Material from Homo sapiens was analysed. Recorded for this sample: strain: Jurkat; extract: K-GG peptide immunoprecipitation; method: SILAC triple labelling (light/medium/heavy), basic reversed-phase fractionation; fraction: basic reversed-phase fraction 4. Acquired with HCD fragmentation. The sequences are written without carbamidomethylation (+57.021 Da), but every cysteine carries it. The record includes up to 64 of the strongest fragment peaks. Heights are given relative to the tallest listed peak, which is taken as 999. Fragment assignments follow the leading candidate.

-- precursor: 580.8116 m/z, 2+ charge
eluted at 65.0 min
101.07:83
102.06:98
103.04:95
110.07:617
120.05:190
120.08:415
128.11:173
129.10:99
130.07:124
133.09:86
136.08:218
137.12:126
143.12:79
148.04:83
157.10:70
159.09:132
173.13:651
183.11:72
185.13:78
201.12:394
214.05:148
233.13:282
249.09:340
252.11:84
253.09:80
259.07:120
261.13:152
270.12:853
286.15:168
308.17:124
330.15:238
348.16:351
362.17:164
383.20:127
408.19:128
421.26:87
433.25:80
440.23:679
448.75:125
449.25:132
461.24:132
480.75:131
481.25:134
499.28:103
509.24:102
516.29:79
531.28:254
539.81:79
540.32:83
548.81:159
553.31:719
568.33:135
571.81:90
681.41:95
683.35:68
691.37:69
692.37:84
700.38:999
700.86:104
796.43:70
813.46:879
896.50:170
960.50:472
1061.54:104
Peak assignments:
y2	270.12
y3	383.20
y4	440.23
y5	553.31
y6	700.38
y7	813.46
y8	960.50
y8^2+	480.75
y9	1061.54
y9^2+	531.28
b2	201.12
b3	348.16
b4	461.24
y2-18	252.11
y2-17	253.09
y6-17	683.35
y8-64	896.50
y8-64^2+	448.75
y9-64^2+	499.28
b2-18	183.11
b3-18	330.15
a2	173.13
a4	433.25
p-64^2+	548.81
p-18^2+	571.81
M(ox)L-28 internal	233.13
TM(ox) internal	249.09
M(ox)L internal	261.13
GLH internal	308.17
TM(ox)L internal	362.17
M(ox)LF internal	408.19
LGLH internal	421.26
TM(ox)LF internal	509.24
imm(H)	110.07
imm(F)	120.08
y8-64^2+ isotope	449.25
y8^2+ isotope	481.25
Best candidate: VTM(ox)LFLGLHN, 0.99
Formula: C53H85N13O14S
Calculated monoisotopic mass: 1159.6060 Da
Precursor error: +2.3 ppm
Explained intensity: 78%
Protein's organism: Homo sapiens
Observed mass: 1159.609 Da